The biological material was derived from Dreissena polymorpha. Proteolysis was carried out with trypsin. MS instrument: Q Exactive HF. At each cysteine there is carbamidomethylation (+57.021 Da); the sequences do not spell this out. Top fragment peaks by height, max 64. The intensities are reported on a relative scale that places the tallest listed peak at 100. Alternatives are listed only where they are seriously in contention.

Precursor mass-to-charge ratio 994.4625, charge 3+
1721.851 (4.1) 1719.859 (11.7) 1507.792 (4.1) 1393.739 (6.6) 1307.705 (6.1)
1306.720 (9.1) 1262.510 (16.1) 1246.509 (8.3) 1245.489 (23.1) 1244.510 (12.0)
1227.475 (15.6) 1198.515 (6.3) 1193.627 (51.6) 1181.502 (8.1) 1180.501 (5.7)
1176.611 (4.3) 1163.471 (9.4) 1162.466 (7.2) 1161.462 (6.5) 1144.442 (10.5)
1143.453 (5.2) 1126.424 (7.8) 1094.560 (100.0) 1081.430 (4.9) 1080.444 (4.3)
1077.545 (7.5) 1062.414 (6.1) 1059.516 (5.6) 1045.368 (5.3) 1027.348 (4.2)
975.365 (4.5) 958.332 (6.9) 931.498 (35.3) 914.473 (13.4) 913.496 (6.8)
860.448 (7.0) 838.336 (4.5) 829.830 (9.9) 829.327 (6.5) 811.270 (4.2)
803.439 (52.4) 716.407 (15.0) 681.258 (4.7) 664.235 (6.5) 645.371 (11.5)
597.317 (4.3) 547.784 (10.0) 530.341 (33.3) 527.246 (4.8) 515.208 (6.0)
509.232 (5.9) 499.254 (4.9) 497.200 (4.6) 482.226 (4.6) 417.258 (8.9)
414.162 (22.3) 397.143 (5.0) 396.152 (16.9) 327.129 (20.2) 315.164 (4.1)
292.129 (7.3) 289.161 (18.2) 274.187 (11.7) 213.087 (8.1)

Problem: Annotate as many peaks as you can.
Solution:
ion	m/z
y3	289.161
y4	417.258
y5	530.341
y6	645.371
y7	716.407
y8	803.439
y9	931.498
y10	1094.560
y10(2+)	547.784
y11	1193.627
y11(2+)	597.317
y12	1306.720
y13	1393.739
y14	1507.792
y16	1719.859
y20(2+)	1077.545
b7	681.258
b9	975.365
b11	1161.462
b12	1262.510
b16(2+)	838.336
y9-NH3	914.473
y11-NH3	1176.611
b5-H2O	397.143
b7-NH3	664.235
b8-NH3	811.270
b9-NH3	958.332
b10-NH3	1045.368
b11-H2O	1143.453
b11-NH3	1144.442
b12-CH4SO	1198.515
b12-H2O	1244.510
b12-NH3	1245.489
b16-H2O(2+)	829.327
b16-NH3(2+)	829.830
internal PD	213.087
internal YQ	292.129
internal NSL	315.164
internal PDN	327.129
internal PDNS	414.162
internal PDNSL	527.246
b11 M+1	1162.466
b11 M+2	1163.471

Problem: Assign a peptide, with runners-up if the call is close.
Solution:
  QDGGGEHM(ox)FSVTPDNSLVYQSADLKGGR (prob. 0.99)

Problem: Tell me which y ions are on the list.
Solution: y3, y4, y5, y6, y7, y8, y9, y10, y11, y12, y13, y14, y16 and y20.